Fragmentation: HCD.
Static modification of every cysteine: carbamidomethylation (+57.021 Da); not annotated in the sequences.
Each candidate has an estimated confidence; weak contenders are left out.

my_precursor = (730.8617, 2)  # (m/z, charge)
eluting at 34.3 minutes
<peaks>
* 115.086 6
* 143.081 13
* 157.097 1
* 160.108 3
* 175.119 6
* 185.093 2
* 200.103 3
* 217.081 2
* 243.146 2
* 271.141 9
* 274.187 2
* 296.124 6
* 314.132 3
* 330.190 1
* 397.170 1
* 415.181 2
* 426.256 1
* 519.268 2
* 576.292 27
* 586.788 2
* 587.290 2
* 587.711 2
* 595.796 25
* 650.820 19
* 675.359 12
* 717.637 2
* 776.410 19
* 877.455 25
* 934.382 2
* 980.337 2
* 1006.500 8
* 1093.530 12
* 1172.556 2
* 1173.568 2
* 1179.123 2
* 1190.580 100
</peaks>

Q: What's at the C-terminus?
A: Arginine (R)

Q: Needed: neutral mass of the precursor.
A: 1459.709 Da, from (m/z − 1.00728) × 2.

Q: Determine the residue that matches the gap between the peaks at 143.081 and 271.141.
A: They sit 128.060 apart, and that matches glutamine (Q) (residue mass 128.059).

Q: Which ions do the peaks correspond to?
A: 175.119 = y1, 274.187 = y2, 519.268 = y4, 576.292 = y5, 675.359 = y6, 776.410 = y7, 877.455 = y8, 1006.500 = y9, 1093.530 = y10, 1190.580 = y11, 595.796 = y11^2, 143.081 = b2, 271.141 = b3, 1173.568 = y11-NH3, 586.788 = y11-H2O^2, 650.820 = y12-H2O^2, 115.086 = a2, 243.146 = a3, 157.097 = internal VG, 185.093 = internal PS, 200.103 = internal AQ, 217.081 = internal SE, 296.124 = internal PSE-H2O, 314.132 = internal PSE, 415.181 = internal PSET, 587.290 = y11-H2O^2 M+1

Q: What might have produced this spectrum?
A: AAQPSETTVGNMVR
Chance of being right: 99%
Alternative assignments: n/a

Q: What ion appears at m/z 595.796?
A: It is y11^2 at m/z 595.796: the last 11 residues (PSETTVGNMVR), charge 2+.